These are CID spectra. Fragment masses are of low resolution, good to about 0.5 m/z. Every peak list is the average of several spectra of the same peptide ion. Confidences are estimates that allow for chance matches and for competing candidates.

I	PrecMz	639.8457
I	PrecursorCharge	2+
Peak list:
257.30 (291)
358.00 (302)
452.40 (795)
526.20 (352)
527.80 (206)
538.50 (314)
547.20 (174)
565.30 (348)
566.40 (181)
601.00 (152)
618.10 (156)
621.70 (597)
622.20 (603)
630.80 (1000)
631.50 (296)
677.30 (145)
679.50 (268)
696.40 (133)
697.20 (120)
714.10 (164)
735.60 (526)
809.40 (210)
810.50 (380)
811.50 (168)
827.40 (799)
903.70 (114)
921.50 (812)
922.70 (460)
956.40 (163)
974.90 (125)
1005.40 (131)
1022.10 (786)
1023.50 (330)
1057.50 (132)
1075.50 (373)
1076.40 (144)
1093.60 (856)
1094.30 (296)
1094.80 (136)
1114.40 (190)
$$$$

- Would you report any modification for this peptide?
  No, none.

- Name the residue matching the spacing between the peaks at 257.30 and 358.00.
  It works out to 100.70, which fits threonine (T) (residue mass 101.05).

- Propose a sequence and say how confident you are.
  NAATWGLLFTGK [firm]

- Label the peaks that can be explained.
  452.40 y4, 565.30 y5, 735.60 y7, 921.50 y8, 1093.60 y10, 257.30 b3, 358.00 b4, 601.00 b6, 714.10 b7, 827.40 b8, 1075.50 b10, 526.20 b5-H2O, 696.40 b7-H2O, 809.40 b8-H2O, 956.40 b9-H2O, 1057.50 b10-H2O, 1114.40 b11-H2O, 547.20 y5-H2O or y10^2+, 630.80 precursor-H2O^2+, 1076.40 b10 M+1

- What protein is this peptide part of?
  Bifunctional protein PutA (putA, P09546), residues 207 to 218.

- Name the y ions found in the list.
  y4, y5, y7, y8 and y10.